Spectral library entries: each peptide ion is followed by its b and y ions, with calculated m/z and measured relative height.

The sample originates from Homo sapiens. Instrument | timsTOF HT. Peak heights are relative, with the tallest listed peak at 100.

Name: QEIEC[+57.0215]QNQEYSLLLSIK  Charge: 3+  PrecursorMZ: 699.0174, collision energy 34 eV
919.472[100] = y15++,
468.792[90] = y8++,
597.342[85] = y10++,
347.229[70] = y3,
788.324[63] = b6,
660.266[62] = b5,
371.193[59] = b3,
1307.721[50] = y11,
902.367[38] = b7,
686.481[37] = y6,
258.108[35] = b2,
573.397[34] = y5,
773.513[33] = y7,
1193.678[31] = y10,
936.576[30] = y8,
1065.619[26] = y9

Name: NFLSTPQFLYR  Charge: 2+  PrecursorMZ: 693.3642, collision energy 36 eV
462.235[100] = b4,
788.394[57] = b7,
262.119[54] = b2,
1124.610[53] = y9,
823.446[41] = y6,
563.282[40] = b5,
1011.526[36] = y8,
924.494[33] = y7,
375.203[24] = b3,
598.335[23] = y4

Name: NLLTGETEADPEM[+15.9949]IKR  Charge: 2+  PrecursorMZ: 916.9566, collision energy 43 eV
789.429[100] = y6,
1492.695[93] = y13,
929.457[61] = b9,
442.266[48] = b4,
1391.647[41] = y12,
904.456[36] = y7,
1205.583[36] = y10,
563.333[35] = y4,
416.298[25] = y3,
975.493[19] = y8

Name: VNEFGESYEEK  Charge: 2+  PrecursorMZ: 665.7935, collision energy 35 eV
214.119[100] = b2,
655.293[90] = y5,
405.198[68] = y3,
676.294[50] = b6,
784.336[48] = y6,
568.261[45] = y4,
988.426[42] = y8,
276.155[42] = y2,
343.161[40] = b3,
841.357[40] = y7,
1117.468[36] = y9,
490.230[24] = b4,
1231.511[21] = y10

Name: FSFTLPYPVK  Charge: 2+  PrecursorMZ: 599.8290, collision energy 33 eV
603.350[100] = y5,
1052.545[81] = b9,
246.181[78] = y2,
343.234[71] = y3,
716.434[44] = y6,
1051.582[42] = y9,
964.550[35] = y8,
817.482[31] = y7

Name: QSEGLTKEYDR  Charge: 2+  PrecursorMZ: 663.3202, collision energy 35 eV
582.252[100] = y4,
873.431[67] = b8,
924.479[53] = y7,
710.347[51] = y5,
811.394[50] = y6,
1110.543[48] = y9,
981.500[23] = y8

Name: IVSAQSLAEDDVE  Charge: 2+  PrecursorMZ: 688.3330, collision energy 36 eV
300.192[100] = b3,
213.160[85] = b2,
677.262[80] = y6,
899.483[55] = b9,
371.229[54] = b4,
1014.510[51] = b10,
770.441[47] = b8,
586.320[43] = b6,
606.225[39] = y5,
1129.537[37] = b11,
499.287[28] = b5,
699.404[25] = b7

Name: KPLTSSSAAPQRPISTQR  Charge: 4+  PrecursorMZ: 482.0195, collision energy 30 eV
339.239[100] = b3,
604.341[86] = y5,
541.807[84] = y9++,
701.383[83] = b7,
527.319[72] = b5,
493.281[68] = y8++,
612.838[64] = b12++,
614.351[63] = b6,
577.325[62] = y10++,
440.287[59] = b4,
429.251[56] = y7++,
303.178[53] = y2,
656.360[52] = y12++,
772.420[36] = b8,
1068.568[33] = b11,
701.394[33] = y6,
612.844[30] = y11++,
661.365[29] = b13++,
491.257[28] = y4,
843.457[28] = b9

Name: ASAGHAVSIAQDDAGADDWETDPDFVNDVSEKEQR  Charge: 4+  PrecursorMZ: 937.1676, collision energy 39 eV
495.746[100] = y8++,
647.805[92] = b14++,
1223.565[84] = b13,
594.299[75] = b7,
497.259[74] = b11++,
794.416[72] = b9,
839.389[72] = y14++,
1104.528[70] = y9,
1226.530[68] = y21++,
675.836[62] = y11++,
1262.049[60] = y22++,
681.331[58] = b8,
865.453[57] = b10,
889.913[56] = y15++,
1198.020[53] = y20++,
1104.988[52] = y18++,
1198.499[46] = b24++,
1319.562[40] = y23++,
954.435[37] = y16++,
1162.501[35] = y19++,
711.834[34] = b16++,
993.511[32] = b11,
776.390[19] = y6

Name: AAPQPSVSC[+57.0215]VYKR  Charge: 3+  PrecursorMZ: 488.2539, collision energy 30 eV
548.284[100] = y9++,
998.509[60] = y8,
406.708[59] = y6++,
456.242[54] = y7++,
466.277[50] = y3,
812.408[50] = y6,
499.758[39] = y8++,
565.346[39] = y4,
1095.562[35] = y9,
303.214[28] = y2,
725.376[28] = y5,
911.477[28] = y7,
1223.620[15] = y10

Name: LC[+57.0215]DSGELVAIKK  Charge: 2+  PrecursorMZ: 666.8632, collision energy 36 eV
275.208[100] = y2,
944.578[53] = y9,
274.122[47] = b2,
388.292[45] = y3,
857.545[32] = y8,
1059.604[28] = y10,
775.329[23] = b7,
671.481[15] = y6,
1219.635[13] = y11,
389.149[12] = b3

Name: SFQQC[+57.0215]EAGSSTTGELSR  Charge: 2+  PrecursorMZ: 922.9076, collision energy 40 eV
375.235[100] = y3,
662.347[96] = y6,
491.225[52] = b4,
262.151[50] = y2,
850.427[36] = y8,
1482.649[24] = y14

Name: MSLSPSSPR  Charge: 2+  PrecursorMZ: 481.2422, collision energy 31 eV
543.289[100] = y5,
830.437[60] = y8,
743.405[36] = y7,
446.236[21] = y4,
630.321[14] = y6

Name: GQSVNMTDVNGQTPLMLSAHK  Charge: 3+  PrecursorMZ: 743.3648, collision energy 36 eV
273.119[100] = b3,
499.279[41] = y9++,
686.365[35] = y6,
928.953[32] = y17++,
591.819[31] = y11++,
896.502[30] = y8,
1022.004[29] = y19++,
486.231[28] = b5,
1395.741[27] = y13,
871.932[22] = y16++,
448.755[21] = y8++,
1542.722[18] = b15,
372.188[18] = b4,
617.271[17] = b6,
806.412[15] = y15++,
997.550[15] = y9,
648.840[15] = y12++,
799.449[14] = y7,
1125.609[14] = y10